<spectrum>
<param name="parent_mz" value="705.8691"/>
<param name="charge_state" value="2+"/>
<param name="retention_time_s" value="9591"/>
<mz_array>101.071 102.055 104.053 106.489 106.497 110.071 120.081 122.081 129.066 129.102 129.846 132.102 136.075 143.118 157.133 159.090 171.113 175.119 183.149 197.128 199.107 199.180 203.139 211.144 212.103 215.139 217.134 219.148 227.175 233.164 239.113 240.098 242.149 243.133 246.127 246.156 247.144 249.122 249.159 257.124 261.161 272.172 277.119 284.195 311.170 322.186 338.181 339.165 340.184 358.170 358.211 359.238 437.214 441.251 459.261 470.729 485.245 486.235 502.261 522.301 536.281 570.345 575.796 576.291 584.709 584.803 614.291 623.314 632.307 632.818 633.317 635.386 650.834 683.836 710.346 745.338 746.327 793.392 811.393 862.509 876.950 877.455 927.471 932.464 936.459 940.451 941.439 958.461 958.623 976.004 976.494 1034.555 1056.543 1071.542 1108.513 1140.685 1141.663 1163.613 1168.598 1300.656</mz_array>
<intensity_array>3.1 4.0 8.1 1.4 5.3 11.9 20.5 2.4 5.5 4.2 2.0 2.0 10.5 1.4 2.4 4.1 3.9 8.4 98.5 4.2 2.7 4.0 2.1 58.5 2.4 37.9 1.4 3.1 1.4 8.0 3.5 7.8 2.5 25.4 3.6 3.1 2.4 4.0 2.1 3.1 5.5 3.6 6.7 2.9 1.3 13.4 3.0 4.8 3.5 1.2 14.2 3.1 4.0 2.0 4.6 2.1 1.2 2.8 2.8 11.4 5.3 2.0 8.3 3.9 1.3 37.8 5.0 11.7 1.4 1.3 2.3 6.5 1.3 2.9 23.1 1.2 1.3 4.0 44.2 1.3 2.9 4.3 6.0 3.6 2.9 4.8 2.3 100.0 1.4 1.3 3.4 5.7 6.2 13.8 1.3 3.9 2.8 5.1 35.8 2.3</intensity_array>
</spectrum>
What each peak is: y2+ = 322.186, y3+ = 437.214, y4+ = 536.281, y5+ = 623.314, y6+ = 710.346, y7+ = 811.393, y8+ = 958.461, y9+ = 1071.542, y10+ = 1168.598, y10++ = 584.803, b2+ = 243.133, b3+ = 340.184, y8-H2O+ = 940.451, y8-NH3+ = 941.439, y8-H2O++ = 470.729, y10-H2O++ = 575.796, y10-NH3++ = 576.291, a2+ = 215.139, int(PI-CO) = 183.149, int(PI) = 211.144, int(IF-CO) = 233.164, int(FT) = 249.122, int(IF) = 261.161, int(PIF) = 358.211, int(PIFT) = 459.261, immonium E = 102.055, immonium F = 120.081
Best hit: LEPIFTSSVDRF [99%]
Calculated mass: 1409.7191 Da | Precursor mass error: +3.2 ppm | Intensity explained: 70% | Bonds covered: 9 of 11 | Order not fixed by the main ion series: L1-E2, R11-F12

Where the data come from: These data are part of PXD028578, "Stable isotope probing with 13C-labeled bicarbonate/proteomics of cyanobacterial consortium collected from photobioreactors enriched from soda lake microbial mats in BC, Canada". Derived from Phormidium sp. OSCR. Recorded for this sample: material: cell pellet; treatment: 13C-bicarbonate (2% 13C); setting: stirred photobioreactor, 16:8 h light:dark. Peptides were generated by digestion with trypsin. MS/MS on Q Exactive, fragmentation by HCD.